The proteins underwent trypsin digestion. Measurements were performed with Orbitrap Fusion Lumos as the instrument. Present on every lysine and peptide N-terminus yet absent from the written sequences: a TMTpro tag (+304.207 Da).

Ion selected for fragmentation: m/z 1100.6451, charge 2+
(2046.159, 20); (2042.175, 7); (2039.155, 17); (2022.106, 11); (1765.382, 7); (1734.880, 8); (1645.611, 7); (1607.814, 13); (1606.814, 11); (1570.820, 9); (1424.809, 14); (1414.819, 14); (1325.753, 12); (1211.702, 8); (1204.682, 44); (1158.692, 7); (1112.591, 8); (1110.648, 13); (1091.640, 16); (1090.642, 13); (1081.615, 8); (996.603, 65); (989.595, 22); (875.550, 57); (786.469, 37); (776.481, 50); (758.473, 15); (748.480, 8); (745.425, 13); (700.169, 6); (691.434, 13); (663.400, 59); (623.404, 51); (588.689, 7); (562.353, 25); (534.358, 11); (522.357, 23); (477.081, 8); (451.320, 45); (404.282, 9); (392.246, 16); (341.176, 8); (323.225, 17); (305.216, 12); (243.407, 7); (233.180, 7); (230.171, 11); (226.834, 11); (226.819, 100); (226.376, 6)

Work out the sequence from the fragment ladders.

The 2+ precursor ion, m/z 1100.6451, has neutral mass 2199.276 Da.

In the y series, reading runs from the C-terminus and begins at water plus a proton (19.018):
y1 451.320: +432.302 = K(+304.21)
y2 522.357: +71.037 = A
y3 623.404: +101.047 = T
y4 786.469: +163.065 = Y
y6 996.603: +210.134 = possibly L/I + P
y7 1110.648: +114.045 = N
y8 1211.702: +101.054 = T
y9 1325.753: +114.051 = N
y10 1424.809: +99.056 = V
Step from the last y ion to MH+: 775.47 = a gap that this step does not resolve

b series (read from the N-terminus; start 1.007, a proton):
b1 392.246: +391.239 = S with the terminal +304.21
b3 562.353: +170.107 = possibly A + V, or G + L/I
b4 663.400: +101.047 = T
b5 776.481: +113.081 = L/I
b6 875.550: +99.069 = V
b7 989.595: +114.045 = N
b8 1090.642: +101.047 = T
b9 1204.682: +114.040 = N
b11 1414.819: +210.137 = possibly L/I + P

Putting the steps together: S<170.107>TLVNTN<210.137>YTAK. This is not a full sequence. Leu and Ile weigh the same, so both are written L.

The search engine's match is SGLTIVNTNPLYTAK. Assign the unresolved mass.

GL accounts for the 170.107 gap (calc. 170.106).
PL accounts for the 210.137 gap (calc. 210.137).
Whole peptide: calculated 2199.276 Da, measured 2199.276.

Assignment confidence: 99%
Peak identities: 305.216 whole tag, 392.246 b1, 451.320 y1, 522.357 y2, 534.358 a3, 562.353 b3, 623.404 y3, 663.400 b4, 758.473 b5-H2O, 776.481 b5, 786.469 y4, 875.550 b6, 989.595 b7, 996.603 y6, 1090.642 b8, 1091.640 precursor-H2O++, 1110.648 y7, 1204.682 b9, 1211.702 y8, 1325.753 y9, 1414.819 b11, 1424.809 y10